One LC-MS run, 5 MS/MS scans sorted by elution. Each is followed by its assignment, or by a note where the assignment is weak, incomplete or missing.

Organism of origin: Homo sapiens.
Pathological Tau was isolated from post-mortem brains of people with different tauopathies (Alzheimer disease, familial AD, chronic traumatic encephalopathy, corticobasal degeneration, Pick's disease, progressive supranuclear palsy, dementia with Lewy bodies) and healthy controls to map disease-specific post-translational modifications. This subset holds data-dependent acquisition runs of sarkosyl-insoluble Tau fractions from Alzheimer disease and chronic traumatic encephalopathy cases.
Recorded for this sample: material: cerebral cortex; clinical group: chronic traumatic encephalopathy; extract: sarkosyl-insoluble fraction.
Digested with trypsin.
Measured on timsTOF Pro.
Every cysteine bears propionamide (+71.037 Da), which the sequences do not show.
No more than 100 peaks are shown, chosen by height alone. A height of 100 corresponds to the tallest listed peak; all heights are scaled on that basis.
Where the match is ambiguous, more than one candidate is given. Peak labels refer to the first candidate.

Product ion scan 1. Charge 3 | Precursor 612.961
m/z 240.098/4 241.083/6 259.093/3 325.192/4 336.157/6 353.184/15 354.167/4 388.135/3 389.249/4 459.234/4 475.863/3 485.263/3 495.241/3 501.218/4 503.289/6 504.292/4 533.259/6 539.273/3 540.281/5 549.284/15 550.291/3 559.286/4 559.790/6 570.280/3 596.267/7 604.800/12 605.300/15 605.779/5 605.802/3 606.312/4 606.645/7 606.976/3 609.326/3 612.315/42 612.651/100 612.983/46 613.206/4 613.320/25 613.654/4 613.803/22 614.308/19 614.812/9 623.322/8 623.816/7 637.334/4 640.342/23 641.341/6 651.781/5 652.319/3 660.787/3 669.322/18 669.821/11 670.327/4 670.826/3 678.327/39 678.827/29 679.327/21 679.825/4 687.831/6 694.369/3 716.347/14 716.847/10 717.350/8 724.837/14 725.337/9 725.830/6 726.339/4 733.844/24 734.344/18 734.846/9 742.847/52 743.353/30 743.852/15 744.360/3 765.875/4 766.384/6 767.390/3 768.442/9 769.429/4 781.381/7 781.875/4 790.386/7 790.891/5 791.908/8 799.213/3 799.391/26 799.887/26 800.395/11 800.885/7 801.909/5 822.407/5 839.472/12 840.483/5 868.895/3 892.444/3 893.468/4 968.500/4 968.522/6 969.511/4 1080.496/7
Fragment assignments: nothing assigned
Sequence: no confident match

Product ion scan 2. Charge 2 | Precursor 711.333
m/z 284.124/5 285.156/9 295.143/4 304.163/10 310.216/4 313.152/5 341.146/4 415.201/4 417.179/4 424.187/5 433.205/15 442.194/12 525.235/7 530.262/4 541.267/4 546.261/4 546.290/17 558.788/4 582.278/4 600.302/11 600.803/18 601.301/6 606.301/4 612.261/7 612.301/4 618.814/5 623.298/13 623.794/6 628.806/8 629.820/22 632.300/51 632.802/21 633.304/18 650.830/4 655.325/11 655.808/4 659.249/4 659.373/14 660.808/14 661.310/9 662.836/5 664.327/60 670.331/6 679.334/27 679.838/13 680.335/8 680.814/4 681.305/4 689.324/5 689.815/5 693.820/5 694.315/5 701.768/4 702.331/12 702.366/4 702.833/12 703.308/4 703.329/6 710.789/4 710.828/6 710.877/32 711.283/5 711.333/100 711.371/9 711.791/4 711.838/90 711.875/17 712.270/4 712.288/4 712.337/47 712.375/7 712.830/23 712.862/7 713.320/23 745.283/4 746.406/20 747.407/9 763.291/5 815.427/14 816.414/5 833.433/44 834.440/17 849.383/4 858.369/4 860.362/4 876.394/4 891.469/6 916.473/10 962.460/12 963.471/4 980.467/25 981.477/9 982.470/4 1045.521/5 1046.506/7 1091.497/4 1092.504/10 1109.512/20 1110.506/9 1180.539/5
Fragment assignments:
parent++: 711.333
parent++ isotope: 711.838
y11++: 632.300
y7: 833.433
parent-CH4SO++: 679.334
y8: 980.467
y11++ isotope: 632.802
y9: 1109.512
y6: 746.406
y11++ 2nd isotope: 633.304
y4: 546.290
y7 isotope: 834.440
y3: 433.205
y12++: 660.808
y5: 659.373
y7-H2O: 815.427
parent-CH4SO++ isotope: 679.838
y11-H2O++: 623.298
parent-H2O++: 702.331
b5: 442.194
parent-H2O++ isotope: 702.833
y8-H2O: 962.460
y11-CH4SO++: 600.302
y9-NH3: 1092.504
y8-CH4SO: 916.473
y2: 304.163
y8 isotope: 981.477
y9 isotope: 1110.506
y6 isotope: 747.407
y12++ isotope: 661.310
a4: 285.156
y12-CH4SO++: 628.806
parent-CH4SO++ 2nd isotope: 680.335
b7-CH4SO: 612.261
y11-H2O++ isotope: 623.794
parent-H2O++ 2nd isotope: 703.329
b4: 313.152
y7-NH3: 816.414
b8: 763.291
y10: 1180.539
y9-CH4SO: 1045.521
int. T(-h2o)AE: 284.124
b5-H2O: 424.187
b9-H2O: 858.369
y8-H2O isotope: 963.471
b4-H2O: 295.143
y9-H2O++: 546.261
y3-H2O: 415.201
int. GT(-h2o)AE: 341.146
y9-H2O: 1091.497
y10-NH3++: 582.278
b8-H2O: 745.283
b9: 876.394
Sequence: TGT(-h2o)AEM(ox)SSILEER
Certainty: 75%
Also possible: T(-h2o)GTAEM(ox)SSILEER (prob. 10%); another sequence or form (prob. 15%)

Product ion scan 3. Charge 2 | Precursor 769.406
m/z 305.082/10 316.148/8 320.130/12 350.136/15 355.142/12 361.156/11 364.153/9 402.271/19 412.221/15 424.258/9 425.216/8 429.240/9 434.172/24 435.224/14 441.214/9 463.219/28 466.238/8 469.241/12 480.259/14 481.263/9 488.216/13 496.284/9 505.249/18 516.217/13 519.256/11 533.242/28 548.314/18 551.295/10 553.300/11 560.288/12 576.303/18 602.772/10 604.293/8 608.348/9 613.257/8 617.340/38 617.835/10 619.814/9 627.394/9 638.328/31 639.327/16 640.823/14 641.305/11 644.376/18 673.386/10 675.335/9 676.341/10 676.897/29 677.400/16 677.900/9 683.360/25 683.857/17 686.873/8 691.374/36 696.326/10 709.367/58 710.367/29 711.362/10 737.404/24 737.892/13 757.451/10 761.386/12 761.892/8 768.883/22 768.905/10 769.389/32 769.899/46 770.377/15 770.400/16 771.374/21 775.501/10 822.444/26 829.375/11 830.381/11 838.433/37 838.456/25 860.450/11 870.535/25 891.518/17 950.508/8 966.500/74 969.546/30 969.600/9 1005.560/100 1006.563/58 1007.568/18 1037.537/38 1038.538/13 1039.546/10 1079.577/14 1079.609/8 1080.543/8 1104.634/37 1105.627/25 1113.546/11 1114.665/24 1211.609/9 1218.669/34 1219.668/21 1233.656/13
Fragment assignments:
y9: 1005.560
y9 isotope: 1006.563
y10: 1104.634
y11: 1218.669
b5: 533.242
y12++: 683.360
parent-CH4SO++: 737.404
b4: 434.172
y11 isotope: 1219.668
y4: 402.271
y9 2nd isotope: 1007.568
y12++ isotope: 683.857
b5-NH3: 516.217
b5-CH4SO: 469.241
b3: 320.130
y7: 775.501
Sequence: TAM(ox)NVN(deam)DLFLAIAK
Certainty: 65%
Also possible: another sequence or form (prob. 35%)

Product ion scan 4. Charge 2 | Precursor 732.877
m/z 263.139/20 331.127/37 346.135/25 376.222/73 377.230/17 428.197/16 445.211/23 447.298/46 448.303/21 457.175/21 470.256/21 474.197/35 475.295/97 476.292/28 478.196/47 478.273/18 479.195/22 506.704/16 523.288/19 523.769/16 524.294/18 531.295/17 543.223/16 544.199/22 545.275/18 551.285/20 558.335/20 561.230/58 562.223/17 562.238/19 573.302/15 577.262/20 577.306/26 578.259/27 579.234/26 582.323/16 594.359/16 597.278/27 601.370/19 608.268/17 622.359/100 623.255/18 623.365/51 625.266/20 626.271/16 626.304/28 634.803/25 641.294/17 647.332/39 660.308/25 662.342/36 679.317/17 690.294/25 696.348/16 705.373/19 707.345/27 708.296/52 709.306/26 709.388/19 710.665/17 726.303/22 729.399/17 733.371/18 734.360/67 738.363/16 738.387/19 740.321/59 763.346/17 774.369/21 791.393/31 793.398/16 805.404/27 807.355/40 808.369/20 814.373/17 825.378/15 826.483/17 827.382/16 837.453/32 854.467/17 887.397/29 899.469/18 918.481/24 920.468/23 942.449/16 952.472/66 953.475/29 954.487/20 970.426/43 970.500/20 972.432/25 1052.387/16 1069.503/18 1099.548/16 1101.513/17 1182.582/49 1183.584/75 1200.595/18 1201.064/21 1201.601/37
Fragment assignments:
b5: 622.359
b4: 475.295
b10-NH3: 1183.584
b3: 376.222
b8: 952.472
b5 isotope: 623.365
b10-H2O: 1182.582
int. FSQD: 478.196
a4: 447.298
int. SQD: 331.127
b7: 837.453
b8 isotope: 953.475
y8-H2O: 972.432
int. FSQD isotope: 479.195
a4 isotope: 448.303
b8 2nd isotope: 954.487
b6: 709.388
b10: 1200.595
b9: 1099.548
y7-H2O: 825.378
Sequence: LVYVFSQDFTVF
Certainty: 99%

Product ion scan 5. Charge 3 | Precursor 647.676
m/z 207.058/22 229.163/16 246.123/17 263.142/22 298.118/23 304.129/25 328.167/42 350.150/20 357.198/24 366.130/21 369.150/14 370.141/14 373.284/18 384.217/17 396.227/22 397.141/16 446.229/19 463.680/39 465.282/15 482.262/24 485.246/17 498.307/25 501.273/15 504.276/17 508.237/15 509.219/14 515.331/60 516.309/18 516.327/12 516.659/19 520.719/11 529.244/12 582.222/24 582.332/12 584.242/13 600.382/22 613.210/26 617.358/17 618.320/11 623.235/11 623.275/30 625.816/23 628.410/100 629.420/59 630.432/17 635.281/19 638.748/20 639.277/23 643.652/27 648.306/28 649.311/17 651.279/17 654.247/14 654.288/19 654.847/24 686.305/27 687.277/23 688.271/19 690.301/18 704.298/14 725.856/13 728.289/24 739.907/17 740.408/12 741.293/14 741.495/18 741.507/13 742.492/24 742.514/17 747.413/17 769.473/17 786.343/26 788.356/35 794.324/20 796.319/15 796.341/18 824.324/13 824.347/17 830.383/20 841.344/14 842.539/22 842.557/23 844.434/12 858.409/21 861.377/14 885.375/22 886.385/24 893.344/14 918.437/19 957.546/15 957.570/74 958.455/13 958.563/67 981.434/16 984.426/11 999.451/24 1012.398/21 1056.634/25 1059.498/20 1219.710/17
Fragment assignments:
y5: 628.410
y8: 957.570
y4: 515.331
y9: 1056.634
y4-NH3: 498.307
b7 isotope: 886.385
y7: 842.539
b7: 885.375
y6: 741.495
y10: 1219.710
b6-H2O: 704.298
b8: 984.426
Sequence: AVDYSWYVDTILNLIR
Certainty: 90%